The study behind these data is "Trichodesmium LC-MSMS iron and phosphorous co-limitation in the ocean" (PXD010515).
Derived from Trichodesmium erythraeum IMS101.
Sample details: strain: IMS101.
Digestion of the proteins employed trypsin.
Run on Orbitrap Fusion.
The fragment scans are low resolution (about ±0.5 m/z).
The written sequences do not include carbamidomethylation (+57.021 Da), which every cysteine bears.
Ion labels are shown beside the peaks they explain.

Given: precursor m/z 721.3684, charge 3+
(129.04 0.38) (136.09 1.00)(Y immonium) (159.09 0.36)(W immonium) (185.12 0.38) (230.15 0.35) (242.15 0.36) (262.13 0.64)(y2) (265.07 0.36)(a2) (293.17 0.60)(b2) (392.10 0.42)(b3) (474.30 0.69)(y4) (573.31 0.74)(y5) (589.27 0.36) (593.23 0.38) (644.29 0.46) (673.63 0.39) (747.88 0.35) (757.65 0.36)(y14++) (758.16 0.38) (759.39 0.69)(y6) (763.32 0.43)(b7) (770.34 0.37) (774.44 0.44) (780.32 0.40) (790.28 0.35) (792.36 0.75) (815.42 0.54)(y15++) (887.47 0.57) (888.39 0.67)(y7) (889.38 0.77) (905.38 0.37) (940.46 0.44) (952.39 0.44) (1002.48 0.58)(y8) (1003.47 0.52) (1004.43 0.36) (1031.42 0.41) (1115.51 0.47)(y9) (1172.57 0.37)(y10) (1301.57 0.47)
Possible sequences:
1. YEVAADNVGAGINEWVLVSR 99%
PTMs: none
Bond coverage: 13 of 19
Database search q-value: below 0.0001
From protein: Carboxysome shell vertex protein CcmL (ccmL, Q10XY2)
Position in protein: 40-59
Species: Trichodesmium erythraeum
Measured neutral mass: 2161.083 Da
Residues the ladder does not order: Y1-E2, V8-A10, L17-V18, S19-R20